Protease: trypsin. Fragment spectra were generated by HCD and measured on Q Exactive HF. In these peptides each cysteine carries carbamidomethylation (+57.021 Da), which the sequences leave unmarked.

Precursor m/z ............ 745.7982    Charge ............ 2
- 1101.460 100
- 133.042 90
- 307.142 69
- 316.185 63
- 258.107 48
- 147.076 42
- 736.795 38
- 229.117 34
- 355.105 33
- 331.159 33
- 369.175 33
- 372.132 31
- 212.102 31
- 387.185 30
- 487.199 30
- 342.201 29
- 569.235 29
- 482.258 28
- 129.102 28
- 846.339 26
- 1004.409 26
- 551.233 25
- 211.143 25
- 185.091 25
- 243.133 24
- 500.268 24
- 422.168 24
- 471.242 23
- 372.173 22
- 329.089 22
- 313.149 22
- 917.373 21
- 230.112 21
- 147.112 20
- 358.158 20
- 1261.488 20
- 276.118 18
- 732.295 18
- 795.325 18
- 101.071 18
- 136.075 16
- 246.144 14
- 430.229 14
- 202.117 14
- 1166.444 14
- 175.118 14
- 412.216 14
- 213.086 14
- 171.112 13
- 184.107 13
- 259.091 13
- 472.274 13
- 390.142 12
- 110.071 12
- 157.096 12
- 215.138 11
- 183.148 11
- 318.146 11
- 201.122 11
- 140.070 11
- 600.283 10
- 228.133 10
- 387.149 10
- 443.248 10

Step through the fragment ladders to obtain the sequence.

From precursor m/z 745.7982 and charge 2+, the neutral mass comes to 1489.582 Da.

From the C-terminus, the y series, with water plus one proton (19.018) as its origin:
y1 147.112: +128.094 = K
y2 307.142: +160.030 = C(+57.02)
y3 422.168: +115.026 = D
y4 569.235: +147.067 = F
y5 732.295: +163.060 = Y
y6 846.339: +114.044 = N
y7 917.373: +71.034 = A
y8 1004.409: +87.036 = S
y9 1101.460: +97.051 = P
y10 1261.488: +160.028 = C(+57.02)
From the final y ion to the full peptide (MH+): 229.10 = possibly Q + T (order not shown)

We read the b series from the N-terminus, starting from a proton (1.007):
b2 230.112: +229.105 = possibly Q + T (order not shown)
b3 390.142: +160.030 = C(+57.02)
b4 487.199: +97.057 = P

Combined: (229.105 Da)CPSANYFDCK. These steps give only the mass of each gap.

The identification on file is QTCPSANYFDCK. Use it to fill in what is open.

The gap of 229.105 is QT, calculated 229.106.
Its calculated mass is 1489.597 Da, and the precursor gives 1489.582.

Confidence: 90%
Peaks accounted for: a1 = 101.07, y1-H2O = 129.10, immonium C(cam) = 133.04, immonium Y = 136.08, y1 = 147.11, a2 = 202.12, b2-H2O = 212.10, b2-NH3 = 213.09, b2 = 230.11, y2 = 307.14, b3-H2O = 372.13, b3 = 390.14, y3 = 422.17, b4 = 487.20, y9 2+ = 551.23, y4 = 569.24, y5 = 732.30, precursor-H2O 2+ = 736.80, y6 = 846.34, y7 = 917.37, y8 = 1004.41, y9 = 1101.46, b10-H2O = 1166.44, y10 = 1261.49